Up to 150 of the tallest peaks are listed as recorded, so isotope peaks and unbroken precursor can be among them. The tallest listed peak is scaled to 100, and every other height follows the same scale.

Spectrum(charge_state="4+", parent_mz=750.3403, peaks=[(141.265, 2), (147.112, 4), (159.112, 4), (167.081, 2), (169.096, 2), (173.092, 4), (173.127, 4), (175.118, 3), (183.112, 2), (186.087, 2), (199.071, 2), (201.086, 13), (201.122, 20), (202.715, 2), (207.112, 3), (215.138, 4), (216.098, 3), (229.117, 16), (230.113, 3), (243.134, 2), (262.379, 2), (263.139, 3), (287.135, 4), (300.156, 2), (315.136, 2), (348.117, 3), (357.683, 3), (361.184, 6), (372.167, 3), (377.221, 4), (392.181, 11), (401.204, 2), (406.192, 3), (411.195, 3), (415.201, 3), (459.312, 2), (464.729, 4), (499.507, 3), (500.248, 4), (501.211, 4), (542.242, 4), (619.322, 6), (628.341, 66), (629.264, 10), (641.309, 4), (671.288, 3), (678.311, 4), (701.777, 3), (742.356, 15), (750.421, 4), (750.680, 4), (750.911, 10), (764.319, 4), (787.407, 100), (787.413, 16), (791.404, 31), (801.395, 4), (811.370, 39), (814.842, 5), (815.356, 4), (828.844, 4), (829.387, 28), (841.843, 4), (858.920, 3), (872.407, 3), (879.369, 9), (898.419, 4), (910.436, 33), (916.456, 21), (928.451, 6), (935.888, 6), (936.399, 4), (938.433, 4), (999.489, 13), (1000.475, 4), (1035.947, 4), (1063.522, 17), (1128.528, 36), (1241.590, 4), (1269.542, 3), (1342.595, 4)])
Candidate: AYHEQLSVAEITNAC[Glutathione]FEPANQMVK (probable)
Monoisotopic mass: 2997.3307 Da
Precursor error: +0.5 ppm
Backbone bonds with an ion: 16 of 23
Order not shown by the fragments: A1-H3, N13-C15, P18-A19, N20-Q21, M22-V23
Annotation: 147.112 y(1) | 169.096 internal-PA | 173.092 internal-AE-CO | 173.127 internal-LS-CO | 183.112 internal-LS-H2O | 186.087 internal-NA | 201.086 internal-AE | 201.122 internal-LS | 207.112 a(2) | 215.138 internal-IT | 216.098 internal-TN | 243.134 internal-EI | 287.135 internal-TNA | 300.156 internal-VAE | 315.136 b(5)++ | 372.167 b(3) | 377.221 y(3) | 406.192 b(7)-H2O++ | 411.195 internal-PANQ | 464.729 b(8)++ | 500.248 b(9)++ | 501.211 b(4) | 542.242 internal-PANQM | 619.322 y(5) | 629.264 b(5) | 641.309 internal-PANQMV | 742.356 b(6) | 787.413 y(7) | 811.370 b(7)-H2O | 828.844 y(12)++ | 829.387 b(7) | 879.369 y(13)++ | 910.436 b(8)-H2O | 916.456 y(8) | 928.451 b(8) | 999.489 b(9) | 1035.947 y(16)++ | 1063.522 y(9) | 1128.528 b(10)

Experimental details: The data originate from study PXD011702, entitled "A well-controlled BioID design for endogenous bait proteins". Sampled organism(s): Homo sapiens. The study develops a BioID proximity-labelling design for endogenous p53 in which a T2A-BirA* module is knocked into the TP53 locus and a base editor converts T2A cleavage into a p53-BirA* fusion, giving isogenic control and bait populations. Endogenous-design samples are compared with forced overexpression of p53-BirA* and parental controls by label-free quantification after doxorubicin treatment, in biological triplicate. Recorded for this sample: strain: HCT116; material: cells; treatment: doxorubicin and biotin; dose: doxorubicin 1 µM; biotin 50 µM; time: 24 h; medium: McCoy's 5A with dialyzed FBS; extract: streptavidin enrichment of biotinylated proteins. The digest was prepared with trypsin. MS/MS acquired on Q Exactive. Peaks come from MaxQuant's processed lists, in which most multiply charged fragments are given as 1+.